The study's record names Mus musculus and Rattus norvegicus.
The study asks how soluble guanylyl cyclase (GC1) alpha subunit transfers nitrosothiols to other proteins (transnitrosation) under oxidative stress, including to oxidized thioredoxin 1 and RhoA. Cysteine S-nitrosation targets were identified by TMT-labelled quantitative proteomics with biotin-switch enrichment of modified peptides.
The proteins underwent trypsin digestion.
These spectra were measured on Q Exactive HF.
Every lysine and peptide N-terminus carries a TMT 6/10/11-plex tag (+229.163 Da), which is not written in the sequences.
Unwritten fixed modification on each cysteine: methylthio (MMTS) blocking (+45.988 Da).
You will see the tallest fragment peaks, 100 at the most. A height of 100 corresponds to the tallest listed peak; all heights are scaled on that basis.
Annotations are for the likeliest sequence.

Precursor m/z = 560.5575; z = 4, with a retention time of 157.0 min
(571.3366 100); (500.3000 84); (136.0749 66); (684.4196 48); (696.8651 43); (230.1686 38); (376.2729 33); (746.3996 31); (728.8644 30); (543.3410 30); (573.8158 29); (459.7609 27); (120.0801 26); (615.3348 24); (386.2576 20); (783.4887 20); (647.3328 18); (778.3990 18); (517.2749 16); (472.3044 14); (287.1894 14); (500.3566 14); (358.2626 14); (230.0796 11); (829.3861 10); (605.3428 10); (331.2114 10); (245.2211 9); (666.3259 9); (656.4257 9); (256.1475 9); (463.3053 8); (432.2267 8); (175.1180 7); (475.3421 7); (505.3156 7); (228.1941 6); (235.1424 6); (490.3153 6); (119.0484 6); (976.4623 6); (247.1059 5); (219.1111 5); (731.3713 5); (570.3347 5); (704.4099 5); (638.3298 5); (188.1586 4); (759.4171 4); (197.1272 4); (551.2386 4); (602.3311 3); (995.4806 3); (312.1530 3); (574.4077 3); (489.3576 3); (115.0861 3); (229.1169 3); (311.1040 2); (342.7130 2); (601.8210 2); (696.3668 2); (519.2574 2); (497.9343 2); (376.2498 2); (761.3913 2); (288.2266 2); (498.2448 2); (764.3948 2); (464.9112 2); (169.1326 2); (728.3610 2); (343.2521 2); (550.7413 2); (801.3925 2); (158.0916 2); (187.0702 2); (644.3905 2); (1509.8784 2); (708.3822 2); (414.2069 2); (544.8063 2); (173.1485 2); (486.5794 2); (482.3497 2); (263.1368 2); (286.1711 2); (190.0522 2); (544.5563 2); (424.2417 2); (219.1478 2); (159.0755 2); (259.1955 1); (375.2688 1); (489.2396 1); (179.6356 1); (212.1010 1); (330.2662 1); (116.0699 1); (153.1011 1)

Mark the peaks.
571.3366 is b4; 500.3000 is b3; 136.0749 is Y immonium; 684.4196 is b5; 696.8651 is y10-CH4SO++; 230.1686 is tag ion; 376.2729 is y1; 746.3996 is y11-CH4SO++; 728.8644 is y10++; 543.3410 is a4; 573.8158 is y8++; 459.7609 is y6++; 615.3348 is y9-CH4SO++; 386.2576 is b2; 783.4887 is b6; 647.3328 is y9++; 778.3990 is y11++; 517.2749 is y7++; 472.3044 is a3; 287.1894 is b1; 358.2626 is a2; 331.2114 is y3++; 656.4257 is a5; 505.3156 is y2; 235.1424 is internal VY-CO; 638.3298 is y9-H2O++; 759.4171 is y4-NH3; 229.1169 is internal ID; 311.1040 is internal YM(ox); 187.0702 is internal DA; 644.3905 is y3-NH3; 414.2069 is internal AADR; 544.8063 is parent-CH4SO++++ M+1; 263.1368 is internal VY; 544.5563 is parent-CH4SO++++; 424.2417 is y5++; 159.0755 is internal DA-CO; 259.1955 is a1

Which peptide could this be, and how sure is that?
* GVNAIVYM(ox)IDAADREK [99%]

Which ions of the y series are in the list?
y1, y2, y3, y5, y6, y7, y8, y9, y10 and y11.

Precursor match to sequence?
theoretical_mz=560.5594; error=-3.3 ppm.

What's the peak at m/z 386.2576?
m/z 386.2576 is identified as b2, representing the first 2 residues (GV), charge 1+.

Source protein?
ADP-ribosylation factor-like protein 8B (Arl8b, Q9CQW2, Mus musculus), residues 88 to 103.